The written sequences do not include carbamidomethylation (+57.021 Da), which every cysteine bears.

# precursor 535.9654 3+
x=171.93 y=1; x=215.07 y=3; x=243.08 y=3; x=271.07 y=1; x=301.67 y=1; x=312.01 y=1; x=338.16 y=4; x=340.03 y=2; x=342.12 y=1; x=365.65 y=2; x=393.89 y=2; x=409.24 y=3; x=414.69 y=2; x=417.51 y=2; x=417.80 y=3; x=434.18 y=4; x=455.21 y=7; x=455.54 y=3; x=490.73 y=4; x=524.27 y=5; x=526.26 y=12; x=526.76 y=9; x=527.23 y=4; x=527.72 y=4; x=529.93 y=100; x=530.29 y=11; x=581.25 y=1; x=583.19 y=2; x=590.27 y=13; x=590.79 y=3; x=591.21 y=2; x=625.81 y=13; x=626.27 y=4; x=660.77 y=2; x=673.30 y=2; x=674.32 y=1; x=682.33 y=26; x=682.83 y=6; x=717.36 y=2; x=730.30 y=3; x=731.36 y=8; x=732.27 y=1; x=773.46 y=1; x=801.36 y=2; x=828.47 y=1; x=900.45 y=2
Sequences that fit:
1. ELLAQAIHQSSPRR [99%]
Mods: none; Theoretical neutral mass: 1604.8747 Da; Cleavages seen: 6 of 13; Observed mass: 1604.874 Da
Annotated peaks: a2 215.07, b2 243.08, b3-H2O 338.16, y6++ 365.65, b4-H2O 409.24, y7++ 434.18, y8++ 490.73, y9++ 526.26, prec-H2O+++ 529.93, y10++ or b11++ 590.27, y11++ 625.81, b6 626.27, y12++ 682.33, y6 730.30

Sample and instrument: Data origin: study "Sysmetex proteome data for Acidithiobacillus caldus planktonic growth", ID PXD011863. Sample from Acidithiobacillus caldus. Sample conditions: material: planktonic cells. Digest: trypsin. Spectra were acquired on LTQ Orbitrap Elite. Fragment m/z values are accurate only to about 0.5.